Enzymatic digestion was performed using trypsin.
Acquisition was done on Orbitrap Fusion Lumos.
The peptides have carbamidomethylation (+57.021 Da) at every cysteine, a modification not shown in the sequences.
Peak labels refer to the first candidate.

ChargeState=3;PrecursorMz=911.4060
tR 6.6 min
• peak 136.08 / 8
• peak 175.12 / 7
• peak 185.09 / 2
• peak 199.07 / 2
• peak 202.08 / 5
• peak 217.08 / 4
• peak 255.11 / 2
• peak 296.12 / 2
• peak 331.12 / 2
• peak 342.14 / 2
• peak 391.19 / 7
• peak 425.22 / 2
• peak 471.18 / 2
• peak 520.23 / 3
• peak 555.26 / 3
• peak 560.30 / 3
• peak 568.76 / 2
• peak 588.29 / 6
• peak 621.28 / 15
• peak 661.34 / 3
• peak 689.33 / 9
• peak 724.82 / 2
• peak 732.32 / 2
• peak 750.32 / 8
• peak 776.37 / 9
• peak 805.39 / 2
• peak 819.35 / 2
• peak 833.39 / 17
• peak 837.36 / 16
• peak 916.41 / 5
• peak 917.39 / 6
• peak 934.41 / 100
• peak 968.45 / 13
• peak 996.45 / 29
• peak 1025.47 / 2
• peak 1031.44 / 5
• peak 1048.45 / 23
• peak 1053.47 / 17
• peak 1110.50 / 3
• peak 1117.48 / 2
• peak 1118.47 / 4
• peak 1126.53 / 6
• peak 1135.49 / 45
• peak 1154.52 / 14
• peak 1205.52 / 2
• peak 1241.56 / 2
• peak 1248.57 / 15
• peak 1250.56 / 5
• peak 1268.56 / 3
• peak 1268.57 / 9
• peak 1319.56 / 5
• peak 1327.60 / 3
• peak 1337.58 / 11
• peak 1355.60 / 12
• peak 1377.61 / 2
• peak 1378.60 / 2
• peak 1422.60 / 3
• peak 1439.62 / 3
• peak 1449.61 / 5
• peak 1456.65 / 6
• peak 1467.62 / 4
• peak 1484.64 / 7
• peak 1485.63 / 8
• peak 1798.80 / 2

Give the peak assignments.
immonium Y 136.08, y1 175.12, PS internal 185.09, SE-H2O internal 199.07, NS internal 202.08, SE internal 217.08, NSE internal 331.12, y3 391.19, b4 425.22, y4 520.23, a5 560.30, b11-H2O²⁺ 568.76, b5 588.29, y5 621.28, a6 661.34, b6 689.33, y6-H2O 732.32, y6 750.32, b7 776.37, y7-H2O 819.35, b8 833.39, y7 837.36, y8-H2O 916.41, y8-NH3 917.39, y8 934.41, a9 968.45, b9 996.45, y9 1048.45, b10 1053.47, y10-H2O 1117.48, y10-NH3 1118.47, a11 1126.53, y10 1135.49, b11 1154.52, y11 1248.57, b12-H2O 1250.56, b12 1268.57, a13 1327.60, b13-H2O 1337.58, b13 1355.60, y12 1377.61, a14 1456.65, b14-NH3 1467.62, b14 1484.64, b17 1798.80

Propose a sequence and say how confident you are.
RGPNYTSGYGTNSELSNPSETESER (confidence 99%)